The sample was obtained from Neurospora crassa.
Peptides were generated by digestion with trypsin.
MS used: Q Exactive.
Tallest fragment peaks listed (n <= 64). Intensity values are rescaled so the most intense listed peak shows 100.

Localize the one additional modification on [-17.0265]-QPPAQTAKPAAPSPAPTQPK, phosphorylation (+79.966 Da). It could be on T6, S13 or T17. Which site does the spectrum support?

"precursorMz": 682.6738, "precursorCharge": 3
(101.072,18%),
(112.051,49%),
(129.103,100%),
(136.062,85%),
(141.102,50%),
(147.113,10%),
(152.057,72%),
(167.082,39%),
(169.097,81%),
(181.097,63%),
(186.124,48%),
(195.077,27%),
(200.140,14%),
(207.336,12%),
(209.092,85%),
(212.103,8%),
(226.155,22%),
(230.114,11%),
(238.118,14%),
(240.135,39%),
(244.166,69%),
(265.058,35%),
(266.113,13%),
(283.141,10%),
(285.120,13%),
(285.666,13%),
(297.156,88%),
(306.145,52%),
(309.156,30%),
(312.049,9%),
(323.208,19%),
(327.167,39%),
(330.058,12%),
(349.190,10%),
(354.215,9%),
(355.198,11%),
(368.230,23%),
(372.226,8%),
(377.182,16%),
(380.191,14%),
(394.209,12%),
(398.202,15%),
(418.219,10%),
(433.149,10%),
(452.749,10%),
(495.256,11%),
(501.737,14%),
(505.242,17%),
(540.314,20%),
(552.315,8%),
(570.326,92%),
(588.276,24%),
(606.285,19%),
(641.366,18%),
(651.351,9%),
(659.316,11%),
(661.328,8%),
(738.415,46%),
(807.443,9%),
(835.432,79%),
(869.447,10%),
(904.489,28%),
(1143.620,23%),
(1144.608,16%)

S13 bears the modification, and the peptide is [-17.0265]-QPPAQTAKPAAPS[+79.9663]PAPTQPK. Supporting ion data: y5 at 570.326, y6 at 641.366 and y7 at 738.415. Fit: S13, not T17. The site that agrees with y9²⁺ at 501.737 and b6 at 606.285 is S13 and not T6.

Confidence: confident, 99%
Explained peaks: y1-H2O at 129.103, y5 at 570.326, PAQ internal at 297.156, b2 at 209.092, y2 at 244.166, a2 at 181.097, b3 at 306.145, y7 at 738.415, PAA internal at 240.135, PTQ internal at 327.167, PTQ-H2O internal at 309.156, y9-H3PO4 at 904.489, b6-H2O at 588.276, AKPA internal at 368.230, y12-H3PO4 at 1143.620, y2-H2O at 226.155, b6 at 606.285, y6 at 641.366, immonium Q at 101.072, b5 at 505.242, b4 at 377.182, PAQT internal at 398.202, y9²⁺ at 501.737, y5²⁺ at 285.666, b8-H2O²⁺ at 394.209, b7-H2O at 659.316, y3-NH3 at 355.198, PPAQT internal at 495.256, a4 at 349.190, APS[+79.9663]P internal at 433.149, y9-H3PO4²⁺ at 452.749, y1 at 147.113, y8-H3PO4 at 807.443, y3-H2O at 354.215, y3 at 372.226, y5-H2O at 552.315